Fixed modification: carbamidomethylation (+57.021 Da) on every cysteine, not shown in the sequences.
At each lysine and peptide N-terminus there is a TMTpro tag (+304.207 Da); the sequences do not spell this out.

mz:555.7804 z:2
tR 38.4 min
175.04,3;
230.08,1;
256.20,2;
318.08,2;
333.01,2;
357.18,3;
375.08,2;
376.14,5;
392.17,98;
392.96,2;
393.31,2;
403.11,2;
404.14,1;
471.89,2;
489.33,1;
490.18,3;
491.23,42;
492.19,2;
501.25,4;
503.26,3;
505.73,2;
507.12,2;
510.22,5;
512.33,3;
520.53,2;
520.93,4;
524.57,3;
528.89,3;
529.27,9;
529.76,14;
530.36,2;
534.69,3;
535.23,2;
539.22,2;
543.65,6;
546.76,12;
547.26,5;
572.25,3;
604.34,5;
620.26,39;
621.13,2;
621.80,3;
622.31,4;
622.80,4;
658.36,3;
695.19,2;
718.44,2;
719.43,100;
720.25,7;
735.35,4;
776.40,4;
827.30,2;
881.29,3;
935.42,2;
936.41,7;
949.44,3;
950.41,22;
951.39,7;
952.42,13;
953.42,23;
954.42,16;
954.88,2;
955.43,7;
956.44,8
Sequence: ADLDGCR
ID confidence: 99%
Molecular formula: C38[13C]7H76N12[15N]2O16S
Calculated mass: 1109.5460 Da
Mass error: +0.2 ppm
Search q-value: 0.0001
Source protein: Siderophore biosynthesis L-2,4-diaminobutyrate decarboxylase (KY5_1977c, A0A291Q678)
Protein positions: 433-439
Neutral mass: 1109.546 Da
Fragment matches: 719.43 = b4, 392.17 = y3, 491.23 = b2, 620.26 = y5, 546.76 = parent-H2O^2+, 936.41 = b6, 720.25 = b4 13C, 376.14 = b1, 604.34 = b3, 776.40 = b5, 735.35 = y6, 490.18 = y4-NH3, 175.04 = y1, 507.12 = y4, 492.19 = b2 13C, 621.13 = y5 13C

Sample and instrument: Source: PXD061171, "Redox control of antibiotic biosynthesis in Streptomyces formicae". In terms of species, the sample is from Streptomyces formicae. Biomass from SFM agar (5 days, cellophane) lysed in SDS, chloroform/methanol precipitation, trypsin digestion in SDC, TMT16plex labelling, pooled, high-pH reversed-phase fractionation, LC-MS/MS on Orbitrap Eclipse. Recorded for this sample: material: whole-cell biomass; medium: SFM agar; time: 5 days growth. Digest: trypsin. Precursors were fragmented using CID; instrument: Orbitrap Eclipse. Fragment m/z values are accurate only to about 0.5.